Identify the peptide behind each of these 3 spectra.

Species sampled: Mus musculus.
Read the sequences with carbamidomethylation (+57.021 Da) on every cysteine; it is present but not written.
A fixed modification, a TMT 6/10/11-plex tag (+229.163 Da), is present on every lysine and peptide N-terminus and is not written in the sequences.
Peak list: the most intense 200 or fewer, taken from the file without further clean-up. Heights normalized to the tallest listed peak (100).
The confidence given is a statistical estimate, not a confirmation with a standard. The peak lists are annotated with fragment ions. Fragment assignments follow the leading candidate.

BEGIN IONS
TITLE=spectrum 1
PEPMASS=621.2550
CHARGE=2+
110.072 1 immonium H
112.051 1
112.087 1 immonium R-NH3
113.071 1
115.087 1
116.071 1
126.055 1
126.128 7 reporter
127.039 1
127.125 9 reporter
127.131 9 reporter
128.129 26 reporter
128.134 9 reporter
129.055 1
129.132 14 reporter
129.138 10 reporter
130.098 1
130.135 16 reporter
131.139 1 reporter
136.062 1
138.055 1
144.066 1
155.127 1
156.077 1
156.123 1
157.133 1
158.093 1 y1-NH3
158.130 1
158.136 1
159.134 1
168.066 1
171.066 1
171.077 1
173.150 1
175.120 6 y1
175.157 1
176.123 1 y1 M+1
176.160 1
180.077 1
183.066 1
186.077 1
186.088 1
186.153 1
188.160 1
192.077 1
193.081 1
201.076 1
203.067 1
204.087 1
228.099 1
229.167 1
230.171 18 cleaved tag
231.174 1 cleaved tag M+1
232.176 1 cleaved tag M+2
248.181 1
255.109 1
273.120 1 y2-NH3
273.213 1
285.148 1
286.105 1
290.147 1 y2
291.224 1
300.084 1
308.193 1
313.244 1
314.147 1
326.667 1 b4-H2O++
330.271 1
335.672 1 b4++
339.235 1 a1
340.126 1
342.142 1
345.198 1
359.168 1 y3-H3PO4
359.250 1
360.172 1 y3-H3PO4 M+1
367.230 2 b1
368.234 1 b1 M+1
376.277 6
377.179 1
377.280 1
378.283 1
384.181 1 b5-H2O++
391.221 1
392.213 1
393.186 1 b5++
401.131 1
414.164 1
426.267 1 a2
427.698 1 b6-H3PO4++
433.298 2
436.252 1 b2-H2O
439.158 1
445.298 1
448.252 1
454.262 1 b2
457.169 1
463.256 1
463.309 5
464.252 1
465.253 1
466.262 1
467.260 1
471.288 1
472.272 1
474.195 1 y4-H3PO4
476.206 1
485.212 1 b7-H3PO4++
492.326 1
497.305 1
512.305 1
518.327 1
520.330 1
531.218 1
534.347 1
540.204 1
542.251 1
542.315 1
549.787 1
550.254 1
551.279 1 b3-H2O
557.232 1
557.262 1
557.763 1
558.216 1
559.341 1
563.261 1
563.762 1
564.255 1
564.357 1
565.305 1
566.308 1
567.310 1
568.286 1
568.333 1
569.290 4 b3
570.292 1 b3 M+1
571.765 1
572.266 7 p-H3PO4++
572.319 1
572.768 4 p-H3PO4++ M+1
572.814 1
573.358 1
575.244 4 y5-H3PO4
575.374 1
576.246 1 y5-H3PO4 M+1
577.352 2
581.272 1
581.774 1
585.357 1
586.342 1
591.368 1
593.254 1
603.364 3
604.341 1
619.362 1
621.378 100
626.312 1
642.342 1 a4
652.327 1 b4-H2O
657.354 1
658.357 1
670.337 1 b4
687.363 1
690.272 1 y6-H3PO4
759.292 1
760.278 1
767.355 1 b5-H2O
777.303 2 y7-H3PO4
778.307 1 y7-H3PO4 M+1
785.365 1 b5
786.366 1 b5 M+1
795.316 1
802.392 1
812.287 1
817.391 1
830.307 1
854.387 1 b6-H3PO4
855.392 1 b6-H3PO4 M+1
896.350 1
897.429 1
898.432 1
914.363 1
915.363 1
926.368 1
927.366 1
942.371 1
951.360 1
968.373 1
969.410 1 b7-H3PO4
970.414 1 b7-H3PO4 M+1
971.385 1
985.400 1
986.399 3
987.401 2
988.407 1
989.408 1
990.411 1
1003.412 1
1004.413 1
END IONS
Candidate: HSDTDS(ph)DR, near certain, 99%
Taxon: Mus musculus; Neutral mass: 1240.495 Da

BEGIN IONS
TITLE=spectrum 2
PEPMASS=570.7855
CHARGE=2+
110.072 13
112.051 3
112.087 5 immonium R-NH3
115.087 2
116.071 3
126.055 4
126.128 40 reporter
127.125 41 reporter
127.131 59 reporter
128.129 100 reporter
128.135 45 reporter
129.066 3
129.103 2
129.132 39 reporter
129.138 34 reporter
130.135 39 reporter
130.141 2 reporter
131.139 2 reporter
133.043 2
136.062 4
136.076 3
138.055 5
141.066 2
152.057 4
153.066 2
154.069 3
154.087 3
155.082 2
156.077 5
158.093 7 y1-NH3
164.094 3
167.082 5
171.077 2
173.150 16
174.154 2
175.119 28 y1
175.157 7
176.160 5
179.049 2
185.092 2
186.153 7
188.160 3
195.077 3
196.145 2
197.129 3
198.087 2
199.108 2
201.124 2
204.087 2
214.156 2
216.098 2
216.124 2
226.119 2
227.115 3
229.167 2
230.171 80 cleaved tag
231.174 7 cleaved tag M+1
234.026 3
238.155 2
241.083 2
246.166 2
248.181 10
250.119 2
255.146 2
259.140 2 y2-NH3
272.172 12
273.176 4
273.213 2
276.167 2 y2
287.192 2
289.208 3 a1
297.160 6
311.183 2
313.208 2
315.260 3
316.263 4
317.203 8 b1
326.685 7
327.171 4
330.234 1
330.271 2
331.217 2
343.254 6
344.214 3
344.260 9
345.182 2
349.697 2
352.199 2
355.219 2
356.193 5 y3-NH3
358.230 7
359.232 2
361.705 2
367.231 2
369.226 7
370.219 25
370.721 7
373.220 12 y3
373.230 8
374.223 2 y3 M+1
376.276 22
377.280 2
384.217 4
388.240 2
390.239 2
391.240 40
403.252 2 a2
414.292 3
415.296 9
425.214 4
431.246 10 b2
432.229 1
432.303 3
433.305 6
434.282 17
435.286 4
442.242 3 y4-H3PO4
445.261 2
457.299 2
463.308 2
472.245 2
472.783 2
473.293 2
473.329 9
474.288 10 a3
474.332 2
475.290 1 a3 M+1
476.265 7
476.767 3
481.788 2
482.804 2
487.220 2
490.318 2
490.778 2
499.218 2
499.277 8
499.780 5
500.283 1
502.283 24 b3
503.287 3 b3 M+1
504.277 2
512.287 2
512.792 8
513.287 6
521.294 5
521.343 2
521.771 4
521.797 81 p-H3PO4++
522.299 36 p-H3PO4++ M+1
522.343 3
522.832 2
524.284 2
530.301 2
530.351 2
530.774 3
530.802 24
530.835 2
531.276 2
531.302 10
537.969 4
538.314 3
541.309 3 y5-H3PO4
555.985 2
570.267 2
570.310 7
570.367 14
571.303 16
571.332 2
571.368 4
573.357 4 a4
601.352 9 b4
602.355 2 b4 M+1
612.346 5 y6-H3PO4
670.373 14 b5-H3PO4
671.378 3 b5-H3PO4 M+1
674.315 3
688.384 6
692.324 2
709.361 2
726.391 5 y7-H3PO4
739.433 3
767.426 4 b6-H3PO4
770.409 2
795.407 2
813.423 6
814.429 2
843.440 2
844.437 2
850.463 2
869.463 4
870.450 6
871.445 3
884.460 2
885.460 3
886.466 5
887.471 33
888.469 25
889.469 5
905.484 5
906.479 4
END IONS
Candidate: SNAVS(ph)PTR, near certain, 99%
Taxon: Mus musculus; Neutral mass: 1139.556 Da

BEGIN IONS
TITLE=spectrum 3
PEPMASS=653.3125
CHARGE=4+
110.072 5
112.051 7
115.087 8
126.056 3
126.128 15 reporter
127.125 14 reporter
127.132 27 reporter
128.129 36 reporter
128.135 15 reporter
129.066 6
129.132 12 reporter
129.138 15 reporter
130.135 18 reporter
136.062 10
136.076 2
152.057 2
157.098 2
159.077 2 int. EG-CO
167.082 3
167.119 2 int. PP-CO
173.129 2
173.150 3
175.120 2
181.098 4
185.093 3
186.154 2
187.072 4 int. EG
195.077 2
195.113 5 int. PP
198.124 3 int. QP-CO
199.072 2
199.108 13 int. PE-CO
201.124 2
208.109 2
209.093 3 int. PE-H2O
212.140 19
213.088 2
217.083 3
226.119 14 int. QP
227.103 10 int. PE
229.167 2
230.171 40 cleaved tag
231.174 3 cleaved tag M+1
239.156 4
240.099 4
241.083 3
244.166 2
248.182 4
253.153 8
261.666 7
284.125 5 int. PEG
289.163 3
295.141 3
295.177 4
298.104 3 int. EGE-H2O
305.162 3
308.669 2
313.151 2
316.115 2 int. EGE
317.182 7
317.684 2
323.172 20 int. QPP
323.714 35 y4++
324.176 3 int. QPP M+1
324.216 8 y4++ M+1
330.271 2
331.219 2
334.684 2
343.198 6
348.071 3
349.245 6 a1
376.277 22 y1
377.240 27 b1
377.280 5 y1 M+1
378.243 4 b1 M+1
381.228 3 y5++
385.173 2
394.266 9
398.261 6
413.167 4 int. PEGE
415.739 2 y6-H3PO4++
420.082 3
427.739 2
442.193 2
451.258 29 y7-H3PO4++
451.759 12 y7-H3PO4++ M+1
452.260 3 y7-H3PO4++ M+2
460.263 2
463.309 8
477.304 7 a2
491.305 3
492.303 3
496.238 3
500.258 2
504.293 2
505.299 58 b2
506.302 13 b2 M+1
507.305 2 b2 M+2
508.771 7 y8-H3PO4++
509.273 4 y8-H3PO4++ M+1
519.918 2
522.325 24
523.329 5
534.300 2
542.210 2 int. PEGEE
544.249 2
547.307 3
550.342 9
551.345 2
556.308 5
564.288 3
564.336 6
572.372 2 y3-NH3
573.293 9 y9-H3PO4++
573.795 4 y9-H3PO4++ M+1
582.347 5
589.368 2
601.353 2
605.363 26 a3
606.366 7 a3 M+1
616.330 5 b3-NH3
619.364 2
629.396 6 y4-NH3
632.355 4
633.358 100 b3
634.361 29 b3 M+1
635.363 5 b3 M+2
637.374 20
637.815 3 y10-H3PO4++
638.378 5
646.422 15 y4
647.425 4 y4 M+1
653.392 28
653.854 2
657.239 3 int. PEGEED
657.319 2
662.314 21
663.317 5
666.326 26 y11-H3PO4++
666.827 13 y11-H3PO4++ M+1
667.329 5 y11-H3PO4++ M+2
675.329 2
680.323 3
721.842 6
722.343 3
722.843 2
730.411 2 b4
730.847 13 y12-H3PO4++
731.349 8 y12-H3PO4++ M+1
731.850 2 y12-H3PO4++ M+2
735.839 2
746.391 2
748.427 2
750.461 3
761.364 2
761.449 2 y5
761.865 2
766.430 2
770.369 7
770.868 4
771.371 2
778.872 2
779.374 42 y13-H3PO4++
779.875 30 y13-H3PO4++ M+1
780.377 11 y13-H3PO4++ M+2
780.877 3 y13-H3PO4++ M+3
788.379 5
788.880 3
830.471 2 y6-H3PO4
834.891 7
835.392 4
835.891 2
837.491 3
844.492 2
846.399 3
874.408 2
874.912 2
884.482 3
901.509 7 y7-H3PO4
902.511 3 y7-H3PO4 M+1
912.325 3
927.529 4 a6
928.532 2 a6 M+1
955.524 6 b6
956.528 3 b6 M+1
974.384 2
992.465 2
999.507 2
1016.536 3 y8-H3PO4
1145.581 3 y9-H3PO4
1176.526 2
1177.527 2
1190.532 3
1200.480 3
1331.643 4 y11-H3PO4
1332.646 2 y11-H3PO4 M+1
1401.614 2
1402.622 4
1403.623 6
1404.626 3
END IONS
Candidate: FQQPPQPEGEEDAS(ph)DGGRK, near certain, 99%
Taxon: Mus musculus; Neutral mass: 2609.221 Da